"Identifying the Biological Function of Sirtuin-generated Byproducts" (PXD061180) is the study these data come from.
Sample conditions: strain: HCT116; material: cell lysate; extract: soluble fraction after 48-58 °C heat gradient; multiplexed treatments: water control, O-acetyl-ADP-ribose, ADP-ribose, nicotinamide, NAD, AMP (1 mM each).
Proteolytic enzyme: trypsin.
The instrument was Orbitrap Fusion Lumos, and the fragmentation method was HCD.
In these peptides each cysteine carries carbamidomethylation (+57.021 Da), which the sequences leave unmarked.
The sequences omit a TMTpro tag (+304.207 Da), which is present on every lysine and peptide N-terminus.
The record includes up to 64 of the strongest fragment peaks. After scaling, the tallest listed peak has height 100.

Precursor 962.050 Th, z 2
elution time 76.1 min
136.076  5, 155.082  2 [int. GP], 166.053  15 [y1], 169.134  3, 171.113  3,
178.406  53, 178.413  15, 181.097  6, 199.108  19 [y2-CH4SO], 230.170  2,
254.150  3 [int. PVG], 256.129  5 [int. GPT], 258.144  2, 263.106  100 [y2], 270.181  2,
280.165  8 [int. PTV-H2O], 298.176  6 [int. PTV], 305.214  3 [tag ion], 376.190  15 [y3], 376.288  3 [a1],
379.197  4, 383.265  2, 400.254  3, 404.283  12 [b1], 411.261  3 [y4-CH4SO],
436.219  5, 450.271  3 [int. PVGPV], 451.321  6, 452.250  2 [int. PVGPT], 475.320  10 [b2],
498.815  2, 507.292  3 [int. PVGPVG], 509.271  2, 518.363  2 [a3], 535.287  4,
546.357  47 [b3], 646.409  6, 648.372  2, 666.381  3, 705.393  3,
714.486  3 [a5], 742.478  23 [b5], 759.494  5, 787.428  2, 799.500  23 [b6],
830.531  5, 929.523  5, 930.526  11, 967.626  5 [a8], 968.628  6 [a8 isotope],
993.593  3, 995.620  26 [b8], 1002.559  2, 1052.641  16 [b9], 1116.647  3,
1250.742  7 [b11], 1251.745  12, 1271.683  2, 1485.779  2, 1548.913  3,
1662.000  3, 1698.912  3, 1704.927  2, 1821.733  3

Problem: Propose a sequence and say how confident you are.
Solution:
1. VAAPVGPVGPTPTVLPM[Oxidation]: 0.98

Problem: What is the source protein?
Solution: Splicing factor 3B subunit 2 (SF3B2, Q13435), residues 223 to 239.

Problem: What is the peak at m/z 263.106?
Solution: mz=263.106; ion=y2; description=the last 2 residues (PM), charge 1+

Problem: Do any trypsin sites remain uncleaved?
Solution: Missed sites: 0.

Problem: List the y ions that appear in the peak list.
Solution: y1, y2 and y3.